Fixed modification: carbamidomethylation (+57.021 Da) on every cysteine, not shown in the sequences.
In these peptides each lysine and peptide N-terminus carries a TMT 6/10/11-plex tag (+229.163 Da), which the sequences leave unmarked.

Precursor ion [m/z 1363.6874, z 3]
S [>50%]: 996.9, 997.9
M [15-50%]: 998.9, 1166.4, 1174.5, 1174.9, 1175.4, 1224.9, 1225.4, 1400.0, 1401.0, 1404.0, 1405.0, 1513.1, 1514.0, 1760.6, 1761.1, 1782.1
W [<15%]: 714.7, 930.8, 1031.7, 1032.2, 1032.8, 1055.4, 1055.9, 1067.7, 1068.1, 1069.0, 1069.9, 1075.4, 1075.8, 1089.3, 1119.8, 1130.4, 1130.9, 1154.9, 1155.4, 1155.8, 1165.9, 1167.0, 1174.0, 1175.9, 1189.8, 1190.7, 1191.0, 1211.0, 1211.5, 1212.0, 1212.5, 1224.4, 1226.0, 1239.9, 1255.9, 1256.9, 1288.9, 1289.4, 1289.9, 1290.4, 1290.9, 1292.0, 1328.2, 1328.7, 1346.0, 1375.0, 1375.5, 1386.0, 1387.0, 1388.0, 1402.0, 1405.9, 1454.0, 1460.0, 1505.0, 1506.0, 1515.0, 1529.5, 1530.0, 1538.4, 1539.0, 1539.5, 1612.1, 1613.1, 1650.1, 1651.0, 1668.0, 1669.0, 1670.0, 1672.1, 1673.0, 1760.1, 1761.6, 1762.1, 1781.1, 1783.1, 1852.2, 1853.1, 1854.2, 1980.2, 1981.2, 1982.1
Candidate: AGYFN[Deamidated]FTSATITYLAQ[Deamidated]EDGPVVIGSTSAPGQGGILAQR
Confidence in the match: 0.50
Lower-ranked matches: AGYFN[Deamidated]FTSATITYLAQEDGPVVIGSTSAPGQ[Deamidated]GGILAQR (confidence 0.25); AGYFN[Deamidated]FTSATITYLAQEDGPVVIGSTSAPGQGGILAQR selected as M+1 (confidence 0.10); AGYFN[Deamidated]FTSATITYLAQEDGPVVIGSTSAPGQGGILAQ[Deamidated]R (confidence 0.05)
From protein: Translocon-associated protein subunit beta (Ssr2, Q9CPW5) | Location: 100-137 | Taxon: Mus musculus
Fragment ions for the first candidate:
714.7,y7
930.8,b6
996.9,y10
997.9,y10 13C
1031.7,b7
1055.4,y22 2+
1067.7,y11
1119.8,y23 2+
1154.9,y12
1155.4,y24 2+
1189.8,b9
1190.7,b9 13C
1239.9,b21 2+
1255.9,y13
1256.9,y13 13C
1289.4,b22 2+
1346.0,b23 2+
1386.0,b11-H2O
1400.0,y15
1401.0,y15 13C
1404.0,b11
1405.0,b11 13C
1505.0,b12
1506.0,b12 13C
1513.1,y16
1514.0,y16 13C
1530.0,y31 2+
1538.4,b28-H2O 2+
1612.1,y17
1613.1,y17 13C
1650.1,b13-H2O
1651.0,b13-NH3
1668.0,b13
1669.0,b13 13C
1781.1,b14
1782.1,b14 13C
1852.2,b15
1853.1,b15 13C
1981.2,b16
1982.1,b16 13C

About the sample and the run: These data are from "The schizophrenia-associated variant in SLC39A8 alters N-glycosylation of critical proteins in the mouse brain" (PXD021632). Sample from Mus musculus. Experimental condition: material: cerebral cortex; time: adult; extract: N-glycopeptides (HILIC and multi-lectin enrichment, PNGase F deglycosylated); fraction: 13. Proteins were subjected to digestion with trypsin. Tandem mass spectra were obtained on Orbitrap Fusion Lumos by means of CID fragmentation. The fragment scans are low resolution (about ±0.5 m/z).